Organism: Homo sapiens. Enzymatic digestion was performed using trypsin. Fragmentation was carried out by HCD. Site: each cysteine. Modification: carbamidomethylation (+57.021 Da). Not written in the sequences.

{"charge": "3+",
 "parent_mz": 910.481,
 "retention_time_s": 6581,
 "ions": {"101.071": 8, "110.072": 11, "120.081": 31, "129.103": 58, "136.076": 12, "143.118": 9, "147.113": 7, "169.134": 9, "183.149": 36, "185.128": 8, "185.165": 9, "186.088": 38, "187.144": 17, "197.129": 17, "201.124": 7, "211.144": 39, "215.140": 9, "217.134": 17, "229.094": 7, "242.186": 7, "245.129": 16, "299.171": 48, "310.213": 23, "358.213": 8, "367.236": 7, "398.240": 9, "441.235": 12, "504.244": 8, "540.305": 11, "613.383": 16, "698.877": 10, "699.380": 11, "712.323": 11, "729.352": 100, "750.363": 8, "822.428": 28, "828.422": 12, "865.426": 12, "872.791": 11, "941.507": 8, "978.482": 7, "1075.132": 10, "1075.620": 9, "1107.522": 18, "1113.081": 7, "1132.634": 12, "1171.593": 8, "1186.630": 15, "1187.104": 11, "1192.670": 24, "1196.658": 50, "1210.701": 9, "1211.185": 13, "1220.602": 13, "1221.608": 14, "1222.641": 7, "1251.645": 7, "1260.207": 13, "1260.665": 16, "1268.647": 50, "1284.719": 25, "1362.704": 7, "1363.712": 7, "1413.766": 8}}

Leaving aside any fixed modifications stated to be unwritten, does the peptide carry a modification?
No, there is none to report.

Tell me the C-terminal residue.
The residue is lysine (K).

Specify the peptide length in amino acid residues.
Length: 23 residues.

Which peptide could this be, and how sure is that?
LPFFNMLDELLKPTELVPQNNEK
Assignment confidence: 0.99

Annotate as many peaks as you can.
- 147.113: y1
- 504.244: y4
- 729.352: y6
- 828.422: y7
- 941.507: y8
- 1171.593: y10
- 1268.647: y11
- 698.877: y12^2+
- 1113.081: y19^2+
- 872.791: y22^3+
- 211.144: b2
- 358.213: b3
- 750.363: b6
- 978.482: b8
- 1107.522: b9
- 1220.602: b10
- 129.103: y1-H2O
- 712.323: y6-NH3
- 183.149: a2
- 310.213: internal LVP
- 441.235: internal PTEL
- 540.305: internal PTELV
- 101.071: imm(Q)
- 120.081: imm(F)
- 699.380: y12^2+ 13C
- 1221.608: b10 13C